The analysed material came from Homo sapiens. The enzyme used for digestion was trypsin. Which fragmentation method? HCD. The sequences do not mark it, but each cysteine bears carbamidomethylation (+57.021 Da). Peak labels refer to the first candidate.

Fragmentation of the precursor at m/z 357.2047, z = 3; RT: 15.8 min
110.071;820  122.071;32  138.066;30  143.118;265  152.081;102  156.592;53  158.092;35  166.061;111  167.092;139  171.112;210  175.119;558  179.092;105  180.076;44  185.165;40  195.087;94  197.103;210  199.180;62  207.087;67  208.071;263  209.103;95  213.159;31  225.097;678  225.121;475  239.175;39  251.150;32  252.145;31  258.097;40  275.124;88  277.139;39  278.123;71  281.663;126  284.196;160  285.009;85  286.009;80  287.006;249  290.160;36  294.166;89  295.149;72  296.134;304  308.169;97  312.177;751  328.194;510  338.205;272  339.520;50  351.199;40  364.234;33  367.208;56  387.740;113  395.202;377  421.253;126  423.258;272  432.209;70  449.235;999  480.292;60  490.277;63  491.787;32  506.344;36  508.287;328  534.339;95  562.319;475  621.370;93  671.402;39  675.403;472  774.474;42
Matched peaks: 110.071 [imm H] | 143.118 [int AV-CO] | 156.592 [y2++] | 158.092 [y1-NH3] | 171.112 [int AV] | 175.119 [y1] | 185.165 [int VL-CO] | 197.103 [a2] | 207.087 [b2-H2O] | 209.103 [int HA] | 213.159 [int VL] | 225.097 [b2] | 225.121 [y3++] | 251.150 [int IH] | 275.124 [int HH] | 278.123 [b3-H2O] | 281.663 [y4++] | 284.196 [int AVL] | 294.166 [y2-H2O] | 295.149 [y2-NH3] | 296.134 [b3] | 308.169 [int HAV] | 312.177 [y2] | 328.194 [y8+++] | 338.205 [y5++] | 351.199 [prec-H2O+++] | 364.234 [int LIH] | 367.208 [a4] | 387.740 [y6++] | 395.202 [b4] | 421.253 [int HAVL] | 423.258 [y7++] | 432.209 [y3-NH3] | 449.235 [y3] | 480.292 [a5] | 490.277 [b5-H2O] | 491.787 [y8++] | 508.287 [b5] | 562.319 [y4] | 621.370 [b6] | 675.403 [y5] | 774.474 [y6]
Best match: SHAVLIHHR - high
PTMs: none
Chemical formula: C47H76N18O11
Calculated mass: 1068.5941 Da
Mass error: -1.7 ppm
Explained intensity: 84%
Backbone bonds with an ion: 8 of 8
Protein's organism: Homo sapiens